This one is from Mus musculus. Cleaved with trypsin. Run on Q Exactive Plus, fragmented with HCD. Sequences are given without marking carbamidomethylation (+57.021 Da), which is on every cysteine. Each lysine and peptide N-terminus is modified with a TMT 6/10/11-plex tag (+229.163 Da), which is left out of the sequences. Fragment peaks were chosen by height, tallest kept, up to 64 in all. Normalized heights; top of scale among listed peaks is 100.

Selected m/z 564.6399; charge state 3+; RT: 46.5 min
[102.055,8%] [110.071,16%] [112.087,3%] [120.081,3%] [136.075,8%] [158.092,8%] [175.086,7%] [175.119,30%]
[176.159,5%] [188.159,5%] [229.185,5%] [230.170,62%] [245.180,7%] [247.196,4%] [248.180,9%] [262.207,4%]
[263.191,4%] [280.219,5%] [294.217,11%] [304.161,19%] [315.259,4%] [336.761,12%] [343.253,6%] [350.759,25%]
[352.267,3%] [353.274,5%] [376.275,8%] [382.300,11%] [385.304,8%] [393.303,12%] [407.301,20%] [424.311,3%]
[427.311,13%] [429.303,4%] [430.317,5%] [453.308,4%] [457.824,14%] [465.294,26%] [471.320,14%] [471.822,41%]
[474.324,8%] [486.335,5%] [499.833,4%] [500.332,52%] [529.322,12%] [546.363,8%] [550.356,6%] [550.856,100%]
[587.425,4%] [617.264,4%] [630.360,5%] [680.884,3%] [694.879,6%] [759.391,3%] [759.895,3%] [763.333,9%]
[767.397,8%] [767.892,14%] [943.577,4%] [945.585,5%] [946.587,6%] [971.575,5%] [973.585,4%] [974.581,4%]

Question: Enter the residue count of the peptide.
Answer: 9 residues.

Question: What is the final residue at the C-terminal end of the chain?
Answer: R (arginine).

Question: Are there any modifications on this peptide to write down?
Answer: Yes, the peptide is modified: oxidation on W6.

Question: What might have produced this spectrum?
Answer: LNKDQW[+15.9949]EER
Estimated probability: 90%

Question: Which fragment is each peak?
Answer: 102.055 immonium E | 112.087 immonium R-NH3 | 158.092 y_1-NH3+ | 175.119 y_1+ | 230.170 intact tag | 304.161 y_2+ | 315.259 a_1+ | 343.253 b_1+ | 429.303 a_2+ | 465.294 b_4++ | 529.322 b_5++ | 617.264 y_4-H2O+ | 630.360 b_6++ | 694.879 b_7++ | 763.333 y_5+

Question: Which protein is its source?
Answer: Moesin (Msn, P26041), residues 163 to 171.

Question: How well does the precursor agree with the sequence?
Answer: Error -3.9 ppm vs. calculated m/z 564.6421.